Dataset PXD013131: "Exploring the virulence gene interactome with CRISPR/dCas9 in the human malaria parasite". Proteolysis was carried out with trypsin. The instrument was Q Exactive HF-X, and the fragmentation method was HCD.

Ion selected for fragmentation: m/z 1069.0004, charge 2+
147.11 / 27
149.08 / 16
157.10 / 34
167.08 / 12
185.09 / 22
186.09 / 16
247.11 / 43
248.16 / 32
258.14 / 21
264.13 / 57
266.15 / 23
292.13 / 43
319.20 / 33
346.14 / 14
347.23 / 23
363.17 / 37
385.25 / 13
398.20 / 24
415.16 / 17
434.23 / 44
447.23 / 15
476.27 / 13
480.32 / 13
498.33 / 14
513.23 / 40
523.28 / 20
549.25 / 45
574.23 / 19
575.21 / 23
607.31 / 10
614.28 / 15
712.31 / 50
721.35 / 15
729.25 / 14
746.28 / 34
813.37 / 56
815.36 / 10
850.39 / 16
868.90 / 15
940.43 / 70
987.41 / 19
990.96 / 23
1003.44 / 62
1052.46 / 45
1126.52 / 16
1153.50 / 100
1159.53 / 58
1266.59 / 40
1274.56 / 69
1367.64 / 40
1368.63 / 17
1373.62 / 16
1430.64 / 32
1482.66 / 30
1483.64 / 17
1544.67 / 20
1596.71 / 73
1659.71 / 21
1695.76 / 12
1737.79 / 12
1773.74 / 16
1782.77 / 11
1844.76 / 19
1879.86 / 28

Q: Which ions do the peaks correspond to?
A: 147.11 = y1+, 347.23 = y3+, 476.27 = y4+, 607.31 = y5+, 721.35 = y6+, 850.39 = y7+, 1052.46 = y9+, 1153.50 = y10+, 1266.59 = y11+, 1367.64 = y12+, 1482.66 = y13+, 1596.71 = y14+, 1695.76 = y15+, 1879.86 = y17+, 940.43 = y17++, 990.96 = y18++, 157.10 = b2+, 258.14 = b3+, 523.28 = b6-H2O+, 1773.74 = b17-NH3+, 398.20 = PSVN internal, 513.23 = PSVND internal, 614.28 = PSVNDT internal

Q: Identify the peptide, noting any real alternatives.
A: GVTPSVNDTITSDENMESLK
Est. probability: 0.99
Other candidates: none

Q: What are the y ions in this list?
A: y1, y3, y4, y5, y6, y7, y9, y10, y11, y12, y13, y14, y15, y17 and y18.